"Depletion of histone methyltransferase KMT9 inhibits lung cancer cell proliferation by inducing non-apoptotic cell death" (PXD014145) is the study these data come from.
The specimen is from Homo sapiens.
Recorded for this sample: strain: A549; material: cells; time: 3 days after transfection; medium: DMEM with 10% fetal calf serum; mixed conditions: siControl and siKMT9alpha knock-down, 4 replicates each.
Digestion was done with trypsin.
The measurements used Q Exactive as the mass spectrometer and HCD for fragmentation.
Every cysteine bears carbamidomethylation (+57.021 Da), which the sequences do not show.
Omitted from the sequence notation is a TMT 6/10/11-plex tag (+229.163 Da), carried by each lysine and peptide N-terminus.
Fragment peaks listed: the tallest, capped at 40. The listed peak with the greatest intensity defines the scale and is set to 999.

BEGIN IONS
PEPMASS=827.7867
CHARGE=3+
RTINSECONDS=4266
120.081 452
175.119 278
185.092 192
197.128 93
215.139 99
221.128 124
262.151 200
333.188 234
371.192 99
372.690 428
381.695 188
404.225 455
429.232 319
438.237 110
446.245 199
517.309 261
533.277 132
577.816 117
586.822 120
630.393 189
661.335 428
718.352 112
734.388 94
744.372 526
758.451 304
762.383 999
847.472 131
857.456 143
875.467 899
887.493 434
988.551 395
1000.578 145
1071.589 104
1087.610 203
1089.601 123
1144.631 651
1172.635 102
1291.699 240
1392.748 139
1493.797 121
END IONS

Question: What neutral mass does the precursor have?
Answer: 2480.338 Da, where the mass equals 3 times (m/z − 1.00728).

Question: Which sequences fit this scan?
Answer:
1) TDSQTLLTTFGSLEQLIAASR (99%)

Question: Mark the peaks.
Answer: 120.081 -> immonium F, 175.119 -> y1, 197.128 -> int TL-H2O, 215.139 -> int TL, 262.151 -> y2, 333.188 -> y3, 371.192 -> int LEQ, 404.225 -> y4, 446.245 -> b2, 517.309 -> y5, 533.277 -> b3, 630.393 -> y6, 661.335 -> b4, 734.388 -> a5, 744.372 -> b5-H2O, 758.451 -> y7, 762.383 -> b5, 847.472 -> a6, 857.456 -> b6-H2O, 875.467 -> b6, 887.493 -> y8, 988.551 -> b7, 1000.578 -> y9, 1071.589 -> b8-H2O, 1087.610 -> y10, 1089.601 -> b8, 1144.631 -> y11, 1172.635 -> b9-H2O, 1291.699 -> y12, 1392.748 -> y13, 1493.797 -> y14

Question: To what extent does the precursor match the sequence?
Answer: The calculated m/z equals 827.7848; accordingly, the error equals +2.3 ppm.

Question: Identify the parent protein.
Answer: DNA excision repair protein ERCC-1 (ERCC1, P07992), residues 248 to 268.

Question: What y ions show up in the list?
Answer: y1, y2, y3, y4, y5, y6, y7, y8, y9, y10, y11, y12, y13 and y14.

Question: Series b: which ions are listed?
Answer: b2, b3, b4, b5, b6, b7 and b8.